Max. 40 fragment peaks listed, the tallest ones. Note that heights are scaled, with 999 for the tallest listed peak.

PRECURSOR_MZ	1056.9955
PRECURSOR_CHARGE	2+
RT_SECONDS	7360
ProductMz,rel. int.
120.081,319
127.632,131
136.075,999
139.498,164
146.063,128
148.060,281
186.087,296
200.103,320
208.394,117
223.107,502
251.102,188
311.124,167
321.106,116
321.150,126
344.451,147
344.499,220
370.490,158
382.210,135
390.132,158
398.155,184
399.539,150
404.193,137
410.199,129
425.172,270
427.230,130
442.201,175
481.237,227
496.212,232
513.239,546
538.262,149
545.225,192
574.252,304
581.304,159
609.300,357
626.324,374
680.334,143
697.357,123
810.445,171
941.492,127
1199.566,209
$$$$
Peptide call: AQQNAIALMEEIAANFSYE (confident, 99%)
Modified residues: none
Elemental formula: C92H141N23O32S
Monoisotopic mass: 2111.9834 Da
Explained intensity: 72%
Backbone bonds with an ion: 12 of 18
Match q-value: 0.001
Neutral mass: 2111.976 Da
Termini: one end was not made by the enzyme
Residues whose order the peaks leave open: A1-Q2, Q3-N4, I12-N15
Marked peaks:
imm(F)	120.081
imm(Y)	136.075
y(1)	148.060
internal NA	186.087
b(2)	200.103
internal SY-CO	223.107
internal SY	251.102
y(2)	311.124
internal MEE	390.132
y(3)	398.155
internal AANF	404.193
b(4)-NH3	425.172
internal QNAI	427.230
b(4)	442.201
b(5)-NH3	496.212
b(5)	513.239
y(4)	545.225
b(6)-NH3	609.300
b(6)	626.324
b(7)-NH3	680.334
b(7)	697.357
b(8)	810.445
b(9)	941.492
b(11)	1199.566

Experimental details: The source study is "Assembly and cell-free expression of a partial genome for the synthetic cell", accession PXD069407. The sample: material: cell-free expression reaction (PURE system); time: 16 h at 37 °C; extract: tryptic digest. The protein sample was treated with trypsin for digestion. What were the spectra measured on? Q Exactive.